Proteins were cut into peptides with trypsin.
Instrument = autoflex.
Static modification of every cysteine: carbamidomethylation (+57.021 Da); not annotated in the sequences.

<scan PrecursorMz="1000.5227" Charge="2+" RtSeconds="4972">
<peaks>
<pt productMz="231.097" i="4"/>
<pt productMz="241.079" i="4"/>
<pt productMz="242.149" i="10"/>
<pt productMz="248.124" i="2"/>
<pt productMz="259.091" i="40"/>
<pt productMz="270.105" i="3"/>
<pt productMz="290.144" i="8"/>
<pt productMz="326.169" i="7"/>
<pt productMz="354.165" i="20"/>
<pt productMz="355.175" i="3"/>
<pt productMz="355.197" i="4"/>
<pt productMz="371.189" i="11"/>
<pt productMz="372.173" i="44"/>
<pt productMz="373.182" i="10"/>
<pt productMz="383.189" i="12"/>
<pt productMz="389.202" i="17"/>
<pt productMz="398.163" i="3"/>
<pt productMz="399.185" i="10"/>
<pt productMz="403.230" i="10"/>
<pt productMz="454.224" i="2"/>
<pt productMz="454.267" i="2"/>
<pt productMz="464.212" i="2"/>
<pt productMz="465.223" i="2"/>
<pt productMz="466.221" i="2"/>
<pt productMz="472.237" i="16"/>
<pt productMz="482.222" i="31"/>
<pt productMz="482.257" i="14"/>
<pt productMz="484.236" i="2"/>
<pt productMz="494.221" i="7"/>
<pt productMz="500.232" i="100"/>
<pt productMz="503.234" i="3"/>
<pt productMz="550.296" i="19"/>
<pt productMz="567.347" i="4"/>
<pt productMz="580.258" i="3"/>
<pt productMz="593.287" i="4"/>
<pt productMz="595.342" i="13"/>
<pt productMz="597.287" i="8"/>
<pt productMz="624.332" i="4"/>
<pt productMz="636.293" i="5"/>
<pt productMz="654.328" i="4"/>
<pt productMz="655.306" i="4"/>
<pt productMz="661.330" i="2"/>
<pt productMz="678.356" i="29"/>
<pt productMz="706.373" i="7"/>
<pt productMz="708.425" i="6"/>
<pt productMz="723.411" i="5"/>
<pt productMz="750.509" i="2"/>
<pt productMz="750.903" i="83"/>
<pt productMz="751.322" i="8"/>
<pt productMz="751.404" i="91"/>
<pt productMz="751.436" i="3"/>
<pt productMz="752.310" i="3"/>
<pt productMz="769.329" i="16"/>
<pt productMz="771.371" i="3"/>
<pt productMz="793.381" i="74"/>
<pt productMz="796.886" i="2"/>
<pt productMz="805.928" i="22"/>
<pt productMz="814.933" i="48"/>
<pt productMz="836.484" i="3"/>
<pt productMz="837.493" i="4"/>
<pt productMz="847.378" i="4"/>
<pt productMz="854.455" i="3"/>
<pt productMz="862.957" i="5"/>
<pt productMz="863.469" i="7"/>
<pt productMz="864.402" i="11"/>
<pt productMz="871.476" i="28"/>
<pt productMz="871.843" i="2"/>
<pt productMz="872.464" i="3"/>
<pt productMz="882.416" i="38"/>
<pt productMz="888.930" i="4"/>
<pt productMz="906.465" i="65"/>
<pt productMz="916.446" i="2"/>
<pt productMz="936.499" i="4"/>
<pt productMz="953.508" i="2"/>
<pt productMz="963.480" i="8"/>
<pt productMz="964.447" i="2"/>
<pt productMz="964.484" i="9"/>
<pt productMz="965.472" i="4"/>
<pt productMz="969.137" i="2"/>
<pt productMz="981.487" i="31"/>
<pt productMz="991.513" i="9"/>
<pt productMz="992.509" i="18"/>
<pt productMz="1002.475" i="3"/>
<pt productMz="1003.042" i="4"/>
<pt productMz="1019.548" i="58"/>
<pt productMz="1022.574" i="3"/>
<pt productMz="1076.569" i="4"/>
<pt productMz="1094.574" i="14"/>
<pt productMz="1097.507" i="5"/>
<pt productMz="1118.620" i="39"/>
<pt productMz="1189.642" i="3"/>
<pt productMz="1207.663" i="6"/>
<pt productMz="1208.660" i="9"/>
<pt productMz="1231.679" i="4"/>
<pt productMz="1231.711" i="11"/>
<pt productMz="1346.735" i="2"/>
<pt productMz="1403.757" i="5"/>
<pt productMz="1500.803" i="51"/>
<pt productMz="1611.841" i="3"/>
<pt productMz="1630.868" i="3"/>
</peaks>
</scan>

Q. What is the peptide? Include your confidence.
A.
1) EEIQPGDIVIIDQFIDR (0.99)

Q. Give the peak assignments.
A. a2 (231.097), b2-H2O (241.079), internal-IQ (242.149), b2 (259.091), y2 (290.144), b3-H2O (354.165), internal-EIQ (371.189), b3 (372.173), internal-PGDI (383.189), internal-QPGD (398.163), y3 (403.230), a4 (472.237), b4-H2O (482.222), internal-PGDIV (482.257), b4 (500.232), y4 (550.296), b5-NH3 (580.258), internal-PGDIVI (595.342), b5 (597.287), b6-H2O (636.293), y5-NH3 (661.330), y5 (678.356), y13^2 (750.903), b7-H2O (751.322), y13^2 isotope (751.404), b7-NH3 (752.310), b7 (769.329), y6 (793.381), y14-H2O^2 (805.928), y14^2 (814.933), y15-NH3^2 (862.957), b8-H2O (864.402), y15^2 (871.476), b8 (882.416), y7 (906.465), b9-H2O (963.480), b9-NH3 (964.447), b9-H2O isotope (964.484), b9 (981.487), precursor-H2O^2 (991.513), y8 (1019.548), b10-H2O (1076.569), b10 (1094.574), y9 (1118.620), b11-H2O (1189.642), b11 (1207.663), b11 isotope (1208.660), y10 (1231.711), y11 (1346.735), y12 (1403.757), y13 (1500.803), y14-NH3 (1611.841)

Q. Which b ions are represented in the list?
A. b2, b3, b4, b5, b7, b8, b9, b10 and b11.